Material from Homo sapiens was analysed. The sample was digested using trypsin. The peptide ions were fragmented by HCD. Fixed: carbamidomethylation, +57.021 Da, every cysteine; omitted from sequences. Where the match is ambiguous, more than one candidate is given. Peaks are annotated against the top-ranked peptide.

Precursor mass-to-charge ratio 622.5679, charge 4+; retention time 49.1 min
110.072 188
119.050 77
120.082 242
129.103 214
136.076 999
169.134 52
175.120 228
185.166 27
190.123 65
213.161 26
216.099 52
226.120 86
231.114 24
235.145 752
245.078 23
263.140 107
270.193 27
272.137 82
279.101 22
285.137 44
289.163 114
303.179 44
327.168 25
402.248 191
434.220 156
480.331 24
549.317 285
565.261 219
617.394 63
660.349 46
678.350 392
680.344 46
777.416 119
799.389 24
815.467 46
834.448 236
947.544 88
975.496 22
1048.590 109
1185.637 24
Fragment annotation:
175.120 → y1
289.163 → y2
402.248 → y3
549.317 → y4
678.350 → y5
777.416 → y6
834.448 → y7
947.544 → y8
1048.590 → y9
1185.637 → y10
263.140 → b2
272.137 → y2-NH3
660.349 → y5-H2O
235.145 → a2
216.099 → int(TN)
285.137 → int(FH)
110.072 → H immonium
120.082 → F immonium
136.076 → Y immonium
Possible sequences:
- YVTNKFDSQAFHTIGVEFLNR selected as M+1 | 65%
- YVTN[Deamidated]KFDSQAFHTIGVEFLNR | 15%
- YVTNKFDSQ[Deamidated]AFHTIGVEFLNR | 10%
From protein: Ras-related protein Rab-9B (RAB9B, Q9NP90); Position in protein: 27-47; Protein's organism: Homo sapiens